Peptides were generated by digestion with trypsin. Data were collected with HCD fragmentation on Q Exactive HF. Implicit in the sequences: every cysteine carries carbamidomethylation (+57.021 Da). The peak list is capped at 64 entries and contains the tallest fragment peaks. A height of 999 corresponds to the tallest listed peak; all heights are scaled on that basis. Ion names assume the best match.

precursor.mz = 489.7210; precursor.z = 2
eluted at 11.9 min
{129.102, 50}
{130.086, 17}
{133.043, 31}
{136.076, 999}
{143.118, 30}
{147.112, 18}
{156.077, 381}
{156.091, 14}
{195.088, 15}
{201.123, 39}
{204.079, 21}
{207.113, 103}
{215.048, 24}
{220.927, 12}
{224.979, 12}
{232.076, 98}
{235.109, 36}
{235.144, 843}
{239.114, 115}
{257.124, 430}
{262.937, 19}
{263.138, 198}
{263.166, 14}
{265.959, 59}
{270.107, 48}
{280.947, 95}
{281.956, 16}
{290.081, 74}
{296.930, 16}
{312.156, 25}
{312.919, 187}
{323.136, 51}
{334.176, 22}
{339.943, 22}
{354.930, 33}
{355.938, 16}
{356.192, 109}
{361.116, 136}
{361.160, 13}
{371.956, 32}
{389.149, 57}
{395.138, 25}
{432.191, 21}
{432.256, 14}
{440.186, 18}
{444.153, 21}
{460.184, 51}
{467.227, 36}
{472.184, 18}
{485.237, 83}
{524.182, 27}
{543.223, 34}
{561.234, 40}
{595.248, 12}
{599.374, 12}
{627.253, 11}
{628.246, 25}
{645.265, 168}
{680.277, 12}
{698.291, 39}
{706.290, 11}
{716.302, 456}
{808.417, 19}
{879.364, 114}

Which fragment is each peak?
156.077 [y1] | 257.124 [y2] | 356.192 [y3] | 485.237 [y4] | 645.265 [y5] | 323.136 [y5++] | 716.302 [y6] | 879.364 [y7] | 440.186 [y7++] | 263.138 [b2] | 334.176 [b3] | 239.114 [y2-H2O] | 467.227 [y4-H2O] | 627.253 [y5-H2O] | 698.291 [y6-H2O] | 235.144 [a2] | 201.123 [int(VT)] | 204.079 [int(AC-CO)] | 207.113 [int(YA-CO)] | 232.076 [int(AC)] | 235.109 [int(YA)] | 290.081 [int(CE)] | 361.116 [int(ACE)] | 389.149 [int(CEV)] | 395.138 [int(YAC)] | 460.184 [int(ACEV)] | 524.182 [int(YACE)] | 133.043 [immonium C(cam)] | 136.076 [immonium Y]

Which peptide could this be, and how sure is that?
VYACEVTH
P(correct): 0.99
Other contenders: nothing close

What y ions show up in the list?
y1, y2, y3, y4, y5, y6 and y7.

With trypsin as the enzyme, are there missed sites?
Zero missed sites.

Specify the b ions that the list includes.
b2 and b3.